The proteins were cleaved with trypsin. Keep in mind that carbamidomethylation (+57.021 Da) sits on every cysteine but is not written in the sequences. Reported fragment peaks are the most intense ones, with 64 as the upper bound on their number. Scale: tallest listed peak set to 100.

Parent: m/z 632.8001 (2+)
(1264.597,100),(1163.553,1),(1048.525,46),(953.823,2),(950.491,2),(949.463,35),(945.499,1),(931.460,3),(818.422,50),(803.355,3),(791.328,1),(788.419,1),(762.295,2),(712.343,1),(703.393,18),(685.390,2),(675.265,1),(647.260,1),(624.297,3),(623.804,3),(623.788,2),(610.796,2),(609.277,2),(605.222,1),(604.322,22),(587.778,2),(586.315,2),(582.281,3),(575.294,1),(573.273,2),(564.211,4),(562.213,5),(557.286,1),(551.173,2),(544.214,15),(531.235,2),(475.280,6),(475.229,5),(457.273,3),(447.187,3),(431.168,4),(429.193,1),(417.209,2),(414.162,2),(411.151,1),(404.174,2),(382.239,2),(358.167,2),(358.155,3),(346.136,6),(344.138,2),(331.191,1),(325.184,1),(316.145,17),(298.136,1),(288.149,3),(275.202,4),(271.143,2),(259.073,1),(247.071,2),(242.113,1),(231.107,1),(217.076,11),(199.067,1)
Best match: TDVMDVEEAKK - 99%
PTMs: none; Bond coverage: 8 of 10; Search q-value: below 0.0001; Observed mass: 1263.586 Da; Residues the ladder does not order: E8-A9
Interpreted peaks: 275.202 -> y2, 475.280 -> y4, 604.322 -> y5, 703.393 -> y6, 818.422 -> y7, 949.463 -> y8, 475.229 -> y8++, 1048.525 -> y9, 1163.553 -> y10, 582.281 -> y10++, 217.076 -> b2, 316.145 -> b3, 447.187 -> b4, 562.213 -> b5, 457.273 -> y4-H2O, 586.315 -> y5-H2O, 685.390 -> y6-H2O, 931.460 -> y8-H2O, 573.273 -> y10-H2O++, 199.067 -> b2-H2O, 298.136 -> b3-H2O, 544.214 -> b5-H2O, 288.149 -> a3, 623.804 -> p-H2O++, 624.297 -> p-NH3++, 1264.597 -> p, 247.071 -> int MD, 429.193 -> int VEEA